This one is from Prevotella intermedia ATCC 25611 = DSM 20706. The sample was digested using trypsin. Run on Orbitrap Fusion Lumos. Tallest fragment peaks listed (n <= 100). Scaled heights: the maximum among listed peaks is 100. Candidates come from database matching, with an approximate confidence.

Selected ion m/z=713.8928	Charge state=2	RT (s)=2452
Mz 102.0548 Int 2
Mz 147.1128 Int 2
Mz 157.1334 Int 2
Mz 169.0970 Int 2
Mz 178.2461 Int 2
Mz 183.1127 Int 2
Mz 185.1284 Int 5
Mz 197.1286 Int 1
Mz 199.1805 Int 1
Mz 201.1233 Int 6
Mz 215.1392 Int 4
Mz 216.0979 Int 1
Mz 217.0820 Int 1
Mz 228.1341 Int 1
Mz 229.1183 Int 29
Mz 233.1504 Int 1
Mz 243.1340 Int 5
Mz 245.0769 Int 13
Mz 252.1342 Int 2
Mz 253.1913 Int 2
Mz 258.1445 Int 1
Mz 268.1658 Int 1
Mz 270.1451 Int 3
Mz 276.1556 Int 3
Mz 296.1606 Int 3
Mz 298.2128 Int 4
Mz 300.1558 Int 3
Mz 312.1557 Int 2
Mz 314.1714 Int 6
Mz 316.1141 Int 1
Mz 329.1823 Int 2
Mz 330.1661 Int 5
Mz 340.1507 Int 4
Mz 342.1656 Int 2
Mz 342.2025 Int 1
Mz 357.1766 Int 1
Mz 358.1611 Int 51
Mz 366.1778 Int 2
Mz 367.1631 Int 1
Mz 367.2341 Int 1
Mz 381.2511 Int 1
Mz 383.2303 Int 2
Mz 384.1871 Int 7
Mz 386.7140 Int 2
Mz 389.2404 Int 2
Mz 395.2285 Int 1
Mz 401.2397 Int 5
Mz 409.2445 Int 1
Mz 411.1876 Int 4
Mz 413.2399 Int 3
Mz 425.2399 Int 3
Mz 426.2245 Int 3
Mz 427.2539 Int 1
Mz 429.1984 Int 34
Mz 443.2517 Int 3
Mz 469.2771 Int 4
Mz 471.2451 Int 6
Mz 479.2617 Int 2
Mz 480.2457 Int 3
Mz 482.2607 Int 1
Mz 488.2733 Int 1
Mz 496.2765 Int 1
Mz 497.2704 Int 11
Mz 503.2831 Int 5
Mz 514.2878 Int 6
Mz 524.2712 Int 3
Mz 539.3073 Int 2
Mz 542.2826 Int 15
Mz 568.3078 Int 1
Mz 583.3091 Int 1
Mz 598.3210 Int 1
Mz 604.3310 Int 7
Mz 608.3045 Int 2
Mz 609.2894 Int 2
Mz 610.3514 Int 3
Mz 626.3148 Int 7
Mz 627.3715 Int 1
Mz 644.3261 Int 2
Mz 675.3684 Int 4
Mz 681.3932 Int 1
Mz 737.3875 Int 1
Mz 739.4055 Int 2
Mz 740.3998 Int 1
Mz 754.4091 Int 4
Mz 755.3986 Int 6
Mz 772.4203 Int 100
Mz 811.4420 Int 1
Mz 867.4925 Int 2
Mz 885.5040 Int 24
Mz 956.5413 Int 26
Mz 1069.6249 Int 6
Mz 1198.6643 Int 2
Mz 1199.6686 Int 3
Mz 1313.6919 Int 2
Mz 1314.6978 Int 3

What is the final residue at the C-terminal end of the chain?
Lysine (K)

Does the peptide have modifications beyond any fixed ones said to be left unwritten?
No reportable modification.

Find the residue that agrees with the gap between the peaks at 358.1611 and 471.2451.
It works out to 113.0840, which fits leucine or isoleucine (L/I) (residue mass 113.0841).

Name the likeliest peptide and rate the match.
IDELALPATNLEK
Match confidence: 99%

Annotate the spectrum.
y(7) 772.4203; b(3) 358.1611; internal DELA 429.1984; b(2) 229.1183; y(9) 956.5413; y(8) 885.5040; b(5) 542.2826; internal DE 245.0769; internal PATNL 497.2704; internal PATNLE 626.3148; internal PATN 384.1871; y(5) 604.3310; b(4) 471.2451; a(2) 201.1233; y(10) 1069.6249; y(7)-NH3 755.3986; internal ELA 314.1714; a(5) 514.2878; internal LA 185.1284; internal EL 243.1340; y(4) 503.2831; a(3) 330.1661; y(6) 675.3684; b(3)-H2O 340.1507; internal LAL 298.2128; internal EL-CO 215.1392; y(7)-H2O 754.4091; b(5)-H2O 524.2712; internal PAT 270.1451; y(12) isotope 1314.6978; y(8)++ 443.2517; internal ELA-H2O 296.1606; y(2) 276.1556; y(11) isotope 1199.6686; internal LPAT 383.2303; internal PA 169.0970; internal LA-CO 157.1334; y(11) 1198.6643; y(12) 1313.6919; internal PAT-H2O 252.1342; y(6)-H2O++ 329.1823; y(7)++ 386.7140; y(3) 389.2404; y(8)-H2O 867.4925; immonium E 102.0548; y(1) 147.1128; y(2)-H2O 258.1445; internal TN 216.0979; internal ELAL 427.2539; internal NLE 357.1766; internal NL 228.1341; internal DE-CO 217.0820

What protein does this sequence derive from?
Uncharacterized protein (CTI18_02550, A0A2G8I9V9), residues 94 to 106; the same sequence is also encoded elsewhere (other genes: 7).

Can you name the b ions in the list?
b2, b3, b4 and b5.

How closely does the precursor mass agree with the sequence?
Calculated m/z 713.8930 implies an error of -0.3 ppm.

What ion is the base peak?
The signal at m/z 772.4203 corresponds to y(7), namely the last 7 residues (PATNLEK), charge 1+.